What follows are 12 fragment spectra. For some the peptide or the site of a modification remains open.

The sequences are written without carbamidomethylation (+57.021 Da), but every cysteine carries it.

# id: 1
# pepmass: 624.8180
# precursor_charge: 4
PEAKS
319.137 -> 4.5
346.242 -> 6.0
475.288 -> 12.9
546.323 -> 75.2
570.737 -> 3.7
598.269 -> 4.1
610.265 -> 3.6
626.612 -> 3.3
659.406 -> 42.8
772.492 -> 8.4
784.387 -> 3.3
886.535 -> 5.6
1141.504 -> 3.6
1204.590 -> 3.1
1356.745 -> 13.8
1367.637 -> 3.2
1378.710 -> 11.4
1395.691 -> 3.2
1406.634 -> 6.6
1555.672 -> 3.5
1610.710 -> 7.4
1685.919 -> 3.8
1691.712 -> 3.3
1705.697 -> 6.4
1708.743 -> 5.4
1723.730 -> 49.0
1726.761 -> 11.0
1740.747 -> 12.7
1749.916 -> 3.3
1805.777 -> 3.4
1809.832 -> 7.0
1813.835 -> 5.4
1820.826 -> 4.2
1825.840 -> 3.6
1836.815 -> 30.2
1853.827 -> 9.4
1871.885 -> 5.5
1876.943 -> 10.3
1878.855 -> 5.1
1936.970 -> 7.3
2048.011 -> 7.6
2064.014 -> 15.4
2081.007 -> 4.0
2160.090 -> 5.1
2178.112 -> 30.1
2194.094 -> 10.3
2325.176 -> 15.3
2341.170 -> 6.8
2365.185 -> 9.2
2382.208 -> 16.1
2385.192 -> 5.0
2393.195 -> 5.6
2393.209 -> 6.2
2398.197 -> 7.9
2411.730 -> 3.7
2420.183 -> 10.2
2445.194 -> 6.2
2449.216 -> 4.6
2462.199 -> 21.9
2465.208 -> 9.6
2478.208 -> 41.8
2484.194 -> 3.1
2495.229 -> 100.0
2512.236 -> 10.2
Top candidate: NGFIQSLKDDPSQSANLLAEAKK with a sodium ion in place of a proton (+21.982 Da) (unlocalised) [90%]
Protein: Immunoglobulin G-binding protein A (spa, P38507)
Identified fragments:
mz,ion
319.137,b3
346.242,y3
475.288,y4
546.323,y5
659.406,y6
772.492,y7
886.535,y8
1356.745,y13
1610.710,b15
1820.826,b17-NH3
1936.970,y18
2048.011,y19-NH3
2160.090,y20-H2O
2178.112,y20
2325.176,y21
2365.185,y22-NH3
2382.208,y22

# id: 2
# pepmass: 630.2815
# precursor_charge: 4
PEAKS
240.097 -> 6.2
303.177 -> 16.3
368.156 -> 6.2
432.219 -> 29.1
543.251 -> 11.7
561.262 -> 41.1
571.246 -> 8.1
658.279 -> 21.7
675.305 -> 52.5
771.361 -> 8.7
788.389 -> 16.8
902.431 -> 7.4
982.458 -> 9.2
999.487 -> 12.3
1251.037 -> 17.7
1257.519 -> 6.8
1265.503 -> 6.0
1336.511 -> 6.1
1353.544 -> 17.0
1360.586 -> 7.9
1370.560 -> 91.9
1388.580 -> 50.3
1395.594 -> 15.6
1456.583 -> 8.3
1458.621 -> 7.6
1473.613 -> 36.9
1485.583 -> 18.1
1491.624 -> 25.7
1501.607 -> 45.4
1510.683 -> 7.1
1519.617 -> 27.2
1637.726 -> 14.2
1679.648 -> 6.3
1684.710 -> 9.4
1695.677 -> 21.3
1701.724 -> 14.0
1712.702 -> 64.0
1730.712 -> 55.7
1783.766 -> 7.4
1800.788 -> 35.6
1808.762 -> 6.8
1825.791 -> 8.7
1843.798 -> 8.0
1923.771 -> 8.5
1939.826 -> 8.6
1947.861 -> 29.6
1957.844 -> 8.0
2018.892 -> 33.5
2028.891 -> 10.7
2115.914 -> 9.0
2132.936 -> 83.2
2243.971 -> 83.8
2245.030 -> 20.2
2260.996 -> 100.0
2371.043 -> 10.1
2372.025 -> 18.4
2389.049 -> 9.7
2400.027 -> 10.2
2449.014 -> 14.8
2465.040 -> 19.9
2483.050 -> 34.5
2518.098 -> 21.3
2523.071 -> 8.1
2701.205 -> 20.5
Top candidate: EQQNAFYEILNMPNLNEEQR and a calcium ion in place of two protons (+37.947 Da), position not fixed by the fragments [90%]
Protein: Immunoglobulin G-binding protein A (spa, P38507)
Identified fragments:
mz,ion
240.097,b2-H2O
303.177,y2
368.156,b3-H2O
432.219,y3
543.251,y4-H2O
561.262,y4
571.246,b5
658.279,y5-NH3
675.305,y5
771.361,y6-NH3
788.389,y6
902.431,y7
982.458,y8-NH3
999.487,y8
1257.519,b10-NH3
1360.586,a11
1370.560,b11-H2O
1388.580,b11
1491.624,a12
1501.607,b12-H2O
1519.617,b12
1637.726,y13
1712.702,b14-H2O
1730.712,b14
1783.766,y14-NH3
1800.788,y14
1825.791,b15-H2O
1843.798,b15
1939.826,b16-H2O
1947.861,y15
1957.844,b16
2018.892,y16
2115.914,y17-NH3
2132.936,y17
2243.971,y18-NH3
2260.996,y18
2371.043,y19-H2O
2372.025,y19-NH3
2389.049,y19
2518.098,precursor

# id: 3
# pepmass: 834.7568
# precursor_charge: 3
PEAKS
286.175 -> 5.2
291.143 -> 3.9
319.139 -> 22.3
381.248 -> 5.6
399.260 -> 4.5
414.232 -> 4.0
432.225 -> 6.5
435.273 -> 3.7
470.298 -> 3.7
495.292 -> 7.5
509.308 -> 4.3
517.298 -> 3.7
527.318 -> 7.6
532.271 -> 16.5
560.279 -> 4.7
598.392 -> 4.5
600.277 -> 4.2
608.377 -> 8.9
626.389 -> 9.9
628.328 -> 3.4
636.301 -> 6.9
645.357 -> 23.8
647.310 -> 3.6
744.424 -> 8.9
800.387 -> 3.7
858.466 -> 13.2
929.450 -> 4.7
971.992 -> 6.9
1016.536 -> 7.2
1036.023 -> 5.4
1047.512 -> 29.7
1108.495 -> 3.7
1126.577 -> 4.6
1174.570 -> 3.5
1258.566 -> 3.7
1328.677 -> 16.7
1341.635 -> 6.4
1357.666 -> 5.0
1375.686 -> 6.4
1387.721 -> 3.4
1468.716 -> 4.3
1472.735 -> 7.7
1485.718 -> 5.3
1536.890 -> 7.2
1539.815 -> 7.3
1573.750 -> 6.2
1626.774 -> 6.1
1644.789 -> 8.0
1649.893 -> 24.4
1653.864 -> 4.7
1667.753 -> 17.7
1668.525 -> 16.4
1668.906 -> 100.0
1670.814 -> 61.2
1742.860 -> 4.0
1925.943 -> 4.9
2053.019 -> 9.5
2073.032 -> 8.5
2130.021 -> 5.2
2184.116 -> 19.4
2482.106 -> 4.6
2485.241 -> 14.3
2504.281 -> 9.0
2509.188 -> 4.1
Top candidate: NGFIQSLK(prop)DDPSQSANVLGEAQK [30%]
Identified fragments:
mz,ion
291.143,a3
319.139,b3
432.225,b4
532.271,y5
560.279,b5
628.328,y6-NH3
645.357,y6
647.310,b6
744.424,y7
858.466,y8
929.450,b17(2+)
971.992,y18(2+)
1016.536,y10
1036.023,y19(2+)
1126.577,y11-H2O
1174.570,b10
1328.677,y13
1341.635,b12-NH3
1468.716,b13-H2O
1573.750,b14
1626.774,b15-H2O
1644.789,b15
1742.860,y16
1925.943,y18-NH3
2053.019,y19-H2O
2184.116,y20

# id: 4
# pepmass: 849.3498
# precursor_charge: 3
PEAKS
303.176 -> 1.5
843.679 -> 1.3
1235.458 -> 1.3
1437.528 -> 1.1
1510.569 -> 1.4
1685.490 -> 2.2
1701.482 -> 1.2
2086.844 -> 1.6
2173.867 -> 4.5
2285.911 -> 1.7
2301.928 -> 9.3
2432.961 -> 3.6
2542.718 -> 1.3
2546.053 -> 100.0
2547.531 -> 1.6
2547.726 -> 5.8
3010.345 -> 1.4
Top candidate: no confident match

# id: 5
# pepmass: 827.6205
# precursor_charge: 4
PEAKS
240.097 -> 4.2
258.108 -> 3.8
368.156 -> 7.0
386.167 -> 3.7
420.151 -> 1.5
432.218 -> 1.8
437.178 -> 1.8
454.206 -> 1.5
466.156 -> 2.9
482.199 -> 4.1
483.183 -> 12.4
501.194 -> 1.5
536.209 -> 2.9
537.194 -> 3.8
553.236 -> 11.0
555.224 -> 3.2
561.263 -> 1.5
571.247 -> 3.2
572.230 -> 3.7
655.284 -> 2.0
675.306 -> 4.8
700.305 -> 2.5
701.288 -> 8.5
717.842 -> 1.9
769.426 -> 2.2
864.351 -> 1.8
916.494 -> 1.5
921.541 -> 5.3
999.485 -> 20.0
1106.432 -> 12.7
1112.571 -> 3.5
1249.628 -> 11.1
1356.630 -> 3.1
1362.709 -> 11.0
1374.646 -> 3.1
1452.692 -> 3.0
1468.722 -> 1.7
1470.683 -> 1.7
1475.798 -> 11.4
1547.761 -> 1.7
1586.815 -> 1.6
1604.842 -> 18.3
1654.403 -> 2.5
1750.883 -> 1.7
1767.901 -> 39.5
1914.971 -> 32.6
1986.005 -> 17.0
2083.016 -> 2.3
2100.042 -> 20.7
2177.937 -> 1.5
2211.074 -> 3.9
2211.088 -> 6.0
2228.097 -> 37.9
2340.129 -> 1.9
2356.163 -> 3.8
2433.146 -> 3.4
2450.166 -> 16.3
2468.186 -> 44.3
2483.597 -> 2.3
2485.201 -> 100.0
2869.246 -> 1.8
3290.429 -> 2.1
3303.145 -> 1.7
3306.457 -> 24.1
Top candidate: ADNNFNKEQQNAFYEILNMPNLNEEQR plus an aluminium ion in place of three protons (+23.958 Da), site not determined [40%]
Identified fragments:
mz,ion
432.218,y3
561.263,y4
675.306,y5
999.485,y8
2177.937,b18

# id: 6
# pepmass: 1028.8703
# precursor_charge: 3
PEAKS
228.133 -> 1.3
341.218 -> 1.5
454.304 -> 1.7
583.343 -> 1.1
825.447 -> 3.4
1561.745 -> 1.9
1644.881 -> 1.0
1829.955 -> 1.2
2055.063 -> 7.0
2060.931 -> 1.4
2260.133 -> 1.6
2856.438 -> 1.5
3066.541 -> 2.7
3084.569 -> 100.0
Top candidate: NIILEEGKEILVGDVGQTVDDPYATFVK and a sodium ion in place of a proton (+21.982 Da), position not fixed by the fragments [40%]
Identified fragments:
mz,ion
228.133,b2
341.218,b3
454.304,b4
583.343,b5
825.447,y7
1644.881,b15
1829.955,b17
2260.133,b21
3084.569,precursor

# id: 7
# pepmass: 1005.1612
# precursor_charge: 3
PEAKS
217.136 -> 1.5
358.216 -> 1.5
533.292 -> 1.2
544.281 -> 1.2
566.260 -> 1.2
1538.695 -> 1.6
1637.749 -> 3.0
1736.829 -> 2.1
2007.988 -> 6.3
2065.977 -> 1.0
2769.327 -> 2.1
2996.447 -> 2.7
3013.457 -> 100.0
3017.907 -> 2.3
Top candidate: MLLADQGQSWKEEVVTVETWQEGSLK plus a sodium ion in place of a proton (+21.982 Da), site not determined [40%]
Identified fragments:
mz,ion
217.136,a2
358.216,b3
533.292,y5
544.281,b5
1538.695,b13
1637.749,b14
1736.829,b15
2065.977,b18
2769.327,y24
3013.457,precursor

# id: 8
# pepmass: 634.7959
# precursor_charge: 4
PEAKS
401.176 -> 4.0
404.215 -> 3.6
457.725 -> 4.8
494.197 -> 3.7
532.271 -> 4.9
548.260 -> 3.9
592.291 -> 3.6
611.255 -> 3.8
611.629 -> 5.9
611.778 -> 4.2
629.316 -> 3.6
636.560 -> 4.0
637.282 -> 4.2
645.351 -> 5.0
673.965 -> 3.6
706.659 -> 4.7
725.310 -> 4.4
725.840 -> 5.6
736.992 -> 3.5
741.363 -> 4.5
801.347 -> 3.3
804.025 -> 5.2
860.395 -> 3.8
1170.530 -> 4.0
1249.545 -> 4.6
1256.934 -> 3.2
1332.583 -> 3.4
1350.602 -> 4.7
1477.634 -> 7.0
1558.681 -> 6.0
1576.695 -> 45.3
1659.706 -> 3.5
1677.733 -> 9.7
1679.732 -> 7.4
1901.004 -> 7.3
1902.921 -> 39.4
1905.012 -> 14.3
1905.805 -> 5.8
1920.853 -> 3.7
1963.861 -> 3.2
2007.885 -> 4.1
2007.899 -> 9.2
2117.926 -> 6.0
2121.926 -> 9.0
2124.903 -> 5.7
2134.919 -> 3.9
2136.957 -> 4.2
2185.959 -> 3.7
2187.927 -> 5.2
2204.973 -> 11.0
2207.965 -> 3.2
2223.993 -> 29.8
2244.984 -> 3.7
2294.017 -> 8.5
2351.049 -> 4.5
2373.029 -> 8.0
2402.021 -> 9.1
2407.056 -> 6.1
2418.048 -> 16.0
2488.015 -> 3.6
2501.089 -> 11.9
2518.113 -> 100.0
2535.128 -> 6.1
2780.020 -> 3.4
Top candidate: QGGASQSDKTPEELFHPLGADSQV with a potassium ion in place of a proton (+37.956 Da); the site is not settled [40%]
Identified fragments:
mz,ion
401.176,b5
1332.583,y12-H2O
1350.602,y12
1558.681,y14-H2O
1576.695,y14
1677.733,y15
1920.853,y17
2007.899,y18
2117.926,y19-H2O
2185.959,b21-H2O
2204.973,y20-H2O
2294.017,y21
2351.049,y22
2402.021,b23-NH3

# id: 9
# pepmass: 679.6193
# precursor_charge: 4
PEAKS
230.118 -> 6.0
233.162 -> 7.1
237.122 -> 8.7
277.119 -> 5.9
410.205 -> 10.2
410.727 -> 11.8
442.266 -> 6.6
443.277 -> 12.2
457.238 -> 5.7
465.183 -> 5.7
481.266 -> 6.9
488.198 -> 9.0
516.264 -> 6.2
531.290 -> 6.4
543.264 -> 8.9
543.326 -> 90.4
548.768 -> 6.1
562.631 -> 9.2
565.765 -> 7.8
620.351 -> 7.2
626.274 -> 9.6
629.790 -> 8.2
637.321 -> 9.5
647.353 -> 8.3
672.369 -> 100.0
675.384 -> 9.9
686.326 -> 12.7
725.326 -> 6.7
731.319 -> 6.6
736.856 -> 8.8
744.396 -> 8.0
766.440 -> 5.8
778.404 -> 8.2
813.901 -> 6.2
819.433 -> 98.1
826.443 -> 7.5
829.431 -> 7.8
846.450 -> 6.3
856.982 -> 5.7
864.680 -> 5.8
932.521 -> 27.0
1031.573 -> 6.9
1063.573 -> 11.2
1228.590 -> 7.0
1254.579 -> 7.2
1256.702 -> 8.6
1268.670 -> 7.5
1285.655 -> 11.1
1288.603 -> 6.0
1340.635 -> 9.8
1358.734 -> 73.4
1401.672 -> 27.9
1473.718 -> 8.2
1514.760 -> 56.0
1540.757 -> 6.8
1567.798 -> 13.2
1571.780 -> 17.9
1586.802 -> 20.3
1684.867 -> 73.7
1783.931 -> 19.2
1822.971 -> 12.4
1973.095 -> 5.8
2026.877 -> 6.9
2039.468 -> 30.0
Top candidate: IKEDEDDKTVLDLAVVLFET(-h2o)ATLR [20%]; alternatively IKEDEDDKTVLDLAVVLFETAT(-h2o)LR [20%]
Same sequence; the site is what is uncertain.
Identified fragments (best match):
mz,ion
277.119,FE internal
488.198,EDDK internal
543.326,y5
672.369,y6
819.433,y7
932.521,y8
1401.672,b12
1514.760,b13
1567.798,b14-H2O
1684.867,b15
1783.931,b16

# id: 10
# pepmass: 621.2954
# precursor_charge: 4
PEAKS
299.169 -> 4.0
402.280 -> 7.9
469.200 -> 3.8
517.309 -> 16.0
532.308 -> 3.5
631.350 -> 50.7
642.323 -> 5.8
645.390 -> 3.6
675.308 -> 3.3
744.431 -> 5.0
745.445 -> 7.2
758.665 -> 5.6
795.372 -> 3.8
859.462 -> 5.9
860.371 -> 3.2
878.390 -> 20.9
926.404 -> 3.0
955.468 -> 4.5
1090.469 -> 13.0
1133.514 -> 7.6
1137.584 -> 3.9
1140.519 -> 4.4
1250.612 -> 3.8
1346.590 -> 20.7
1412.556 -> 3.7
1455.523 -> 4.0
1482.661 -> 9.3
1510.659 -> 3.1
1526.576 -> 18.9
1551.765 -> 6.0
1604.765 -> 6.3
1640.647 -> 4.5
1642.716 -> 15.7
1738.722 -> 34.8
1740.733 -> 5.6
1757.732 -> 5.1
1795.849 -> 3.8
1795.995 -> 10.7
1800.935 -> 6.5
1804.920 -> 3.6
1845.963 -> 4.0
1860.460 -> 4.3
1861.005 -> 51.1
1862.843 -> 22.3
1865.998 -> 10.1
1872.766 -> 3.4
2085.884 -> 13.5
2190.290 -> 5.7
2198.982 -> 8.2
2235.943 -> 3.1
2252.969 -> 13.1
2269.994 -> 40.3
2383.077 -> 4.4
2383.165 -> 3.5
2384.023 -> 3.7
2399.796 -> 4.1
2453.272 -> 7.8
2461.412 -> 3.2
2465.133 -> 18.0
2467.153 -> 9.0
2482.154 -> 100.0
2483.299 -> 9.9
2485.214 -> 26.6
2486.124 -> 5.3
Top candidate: VIAINVDDPDAANYNDINDVKR with a potassium ion in place of a proton (+37.956 Da); the site is not settled [90%]
Protein: Inorganic pyrophosphatase (PPA1, Q15181)
Identified fragments:
mz,ion
299.169,AIN internal
402.280,y3
469.200,PDAAN internal
517.309,y4
631.350,y5
744.431,y6
859.462,y7
860.371,b8-H2O
878.390,b8
1090.469,b10
1250.612,y10
1346.590,b13
1604.765,y14
1738.722,b16
1740.733,y15-NH3
1757.732,y15
1872.766,y16
2085.884,y18
2198.982,y19
2252.969,y20-NH3
2269.994,y20
2383.077,y21
2482.154,precursor

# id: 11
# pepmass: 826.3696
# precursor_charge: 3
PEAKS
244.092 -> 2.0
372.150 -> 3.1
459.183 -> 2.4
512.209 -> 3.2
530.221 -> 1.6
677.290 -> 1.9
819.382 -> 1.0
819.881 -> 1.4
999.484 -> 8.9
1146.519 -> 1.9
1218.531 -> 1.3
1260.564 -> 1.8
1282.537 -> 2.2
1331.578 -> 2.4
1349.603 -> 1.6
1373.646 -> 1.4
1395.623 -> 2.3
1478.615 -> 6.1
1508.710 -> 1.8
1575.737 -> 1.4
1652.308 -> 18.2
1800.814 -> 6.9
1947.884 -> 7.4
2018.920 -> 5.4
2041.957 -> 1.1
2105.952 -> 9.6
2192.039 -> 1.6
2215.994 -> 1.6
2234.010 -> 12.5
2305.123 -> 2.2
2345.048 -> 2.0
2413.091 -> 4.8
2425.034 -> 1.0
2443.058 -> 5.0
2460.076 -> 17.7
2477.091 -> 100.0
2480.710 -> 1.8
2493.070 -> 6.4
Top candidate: DQQSAFYEILNM(ox)PNLNEEQR with a sodium ion in place of a proton (+21.982 Da) (unlocalised) [90%]
Protein: Immunoglobulin G-binding protein A (spa, P38507)
Identified fragments:
mz,ion
244.092,b2
372.150,b3
459.183,b4
512.209,b5-H2O
530.221,b5
677.290,b6
819.382,y13(2+)
819.881,y13(2+) M+1
999.484,y8
1146.519,y9
1260.564,y10
1331.578,b11
1373.646,y11
1478.615,b12
1800.814,y14
1947.884,y15
2018.920,y16
2041.957,y17-CH4SO
2105.952,y17
2215.994,y18-H2O
2234.010,y18
2345.048,y19-NH3
2477.091,precursor

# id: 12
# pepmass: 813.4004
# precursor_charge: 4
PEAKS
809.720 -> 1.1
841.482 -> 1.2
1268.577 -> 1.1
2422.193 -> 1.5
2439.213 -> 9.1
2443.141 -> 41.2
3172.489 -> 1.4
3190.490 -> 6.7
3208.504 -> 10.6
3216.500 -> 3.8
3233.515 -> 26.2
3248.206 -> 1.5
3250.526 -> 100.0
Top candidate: QQTQHAVEGDCDIHVLKQDGQFSVLFTK and a sodium ion in place of a proton (+21.982 Da), position not fixed by the fragments [40%]
Identified fragments:
mz,ion
841.482,y7

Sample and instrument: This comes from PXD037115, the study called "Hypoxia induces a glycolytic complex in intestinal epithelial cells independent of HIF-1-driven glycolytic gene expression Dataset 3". Taxon: Homo sapiens. The study asks how hypoxia promotes glycolysis beyond HIF-1-driven transcription of glycolytic enzymes. Rate-limiting glycolytic enzymes were immunoprecipitated from Caco-2 intestinal epithelial cells kept in normoxia or hypoxia (1% O2), and their interactomes were analysed by mass spectrometry. The protein sample was treated with trypsin for digestion. The mass spectrometer was Q Exactive. Fragments with a clear isotope pattern were recalculated as singly charged ions.